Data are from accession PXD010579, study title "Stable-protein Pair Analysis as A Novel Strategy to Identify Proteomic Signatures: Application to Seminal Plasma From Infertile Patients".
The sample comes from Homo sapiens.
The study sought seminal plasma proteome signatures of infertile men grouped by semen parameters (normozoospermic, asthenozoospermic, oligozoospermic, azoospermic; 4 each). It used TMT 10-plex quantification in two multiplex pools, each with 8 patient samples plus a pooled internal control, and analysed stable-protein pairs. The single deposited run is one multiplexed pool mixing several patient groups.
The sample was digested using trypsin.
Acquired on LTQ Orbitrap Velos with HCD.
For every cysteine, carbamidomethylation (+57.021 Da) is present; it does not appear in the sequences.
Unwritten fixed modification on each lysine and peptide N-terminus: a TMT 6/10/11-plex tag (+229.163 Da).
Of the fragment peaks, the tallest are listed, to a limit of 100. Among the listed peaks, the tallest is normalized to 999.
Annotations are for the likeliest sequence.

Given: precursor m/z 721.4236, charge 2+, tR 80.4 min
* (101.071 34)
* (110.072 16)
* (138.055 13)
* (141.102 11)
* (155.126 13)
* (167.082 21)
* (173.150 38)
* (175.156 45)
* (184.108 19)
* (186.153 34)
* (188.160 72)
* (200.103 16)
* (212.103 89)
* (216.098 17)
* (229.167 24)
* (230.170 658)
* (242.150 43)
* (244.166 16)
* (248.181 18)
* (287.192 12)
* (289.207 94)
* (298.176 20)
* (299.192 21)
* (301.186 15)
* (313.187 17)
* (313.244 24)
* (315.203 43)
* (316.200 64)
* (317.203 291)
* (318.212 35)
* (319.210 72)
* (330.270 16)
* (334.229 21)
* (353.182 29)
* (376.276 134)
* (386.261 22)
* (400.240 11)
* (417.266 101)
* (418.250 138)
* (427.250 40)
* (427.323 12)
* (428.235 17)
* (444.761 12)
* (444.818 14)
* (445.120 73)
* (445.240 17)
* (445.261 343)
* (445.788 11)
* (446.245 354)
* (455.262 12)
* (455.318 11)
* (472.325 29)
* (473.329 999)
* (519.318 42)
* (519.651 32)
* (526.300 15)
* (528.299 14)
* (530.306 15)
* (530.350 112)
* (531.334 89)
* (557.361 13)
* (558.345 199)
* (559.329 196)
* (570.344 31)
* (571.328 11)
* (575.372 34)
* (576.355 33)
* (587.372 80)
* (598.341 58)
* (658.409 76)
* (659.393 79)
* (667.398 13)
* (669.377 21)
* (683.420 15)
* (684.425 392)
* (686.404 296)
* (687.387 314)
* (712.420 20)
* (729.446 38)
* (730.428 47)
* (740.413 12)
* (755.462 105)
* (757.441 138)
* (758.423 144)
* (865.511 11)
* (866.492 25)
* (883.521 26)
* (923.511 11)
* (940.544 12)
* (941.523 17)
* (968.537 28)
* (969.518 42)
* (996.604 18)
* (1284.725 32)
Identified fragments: 101.071 -> Q immonium, 184.108 -> int PN-CO, 200.103 -> int QA, 212.103 -> int PN, 230.170 -> cleaved tag, 242.150 -> int IQ, 289.207 -> a1, 313.187 -> int IQA, 317.203 -> b1, 376.276 -> y1, 418.250 -> a2, 428.235 -> b2-H2O, 446.245 -> b2, 455.318 -> y2-H2O, 473.329 -> y2, 531.334 -> a3, 559.329 -> b3, 570.344 -> y3-NH3, 587.372 -> y3, 659.393 -> a4, 667.398 -> y4-NH3, 669.377 -> b4-H2O, 684.425 -> y4, 687.387 -> b4, 712.420 -> prec-H2O++, 730.428 -> a5, 740.413 -> b5-H2O, 755.462 -> y5, 758.423 -> b5, 866.492 -> y6-NH3, 883.521 -> y6, 941.523 -> a7, 969.518 -> b7, 996.604 -> y7
Peptide call: SQ[Deamidated]IQAPNPK (0.80); SQIQAPNPK via the M+1 peak (0.20)
Protein: Semenogelin-1 (SEMG1, P04279)
Protein's organism: Homo sapiens